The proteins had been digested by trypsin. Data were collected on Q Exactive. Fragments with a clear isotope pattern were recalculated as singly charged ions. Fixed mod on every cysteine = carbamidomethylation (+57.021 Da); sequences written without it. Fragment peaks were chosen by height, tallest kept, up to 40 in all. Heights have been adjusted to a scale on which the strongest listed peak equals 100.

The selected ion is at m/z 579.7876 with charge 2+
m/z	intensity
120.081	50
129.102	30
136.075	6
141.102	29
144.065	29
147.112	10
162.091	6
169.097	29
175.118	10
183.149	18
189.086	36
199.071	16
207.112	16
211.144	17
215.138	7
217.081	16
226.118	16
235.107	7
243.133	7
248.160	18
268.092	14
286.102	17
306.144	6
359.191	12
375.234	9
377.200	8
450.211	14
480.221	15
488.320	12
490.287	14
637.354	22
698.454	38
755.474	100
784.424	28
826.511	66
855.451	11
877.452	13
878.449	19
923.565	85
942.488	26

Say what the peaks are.
147.112 [y1] | 248.160 [y2] | 377.200 [y3] | 490.287 [y4] | 637.354 [y5] | 784.424 [y6] | 855.451 [y7] | 942.488 [y8] | 217.081 [b2] | 129.102 [y1-H2O] | 359.191 [y3-H2O] | 199.071 [b2-H2O] | 286.102 [b3-H2O] | 189.086 [a2] | 306.144 [int. SAF] | 120.081 [immonium F]

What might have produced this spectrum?
DTSAFFLETK
Estimated probability: 0.99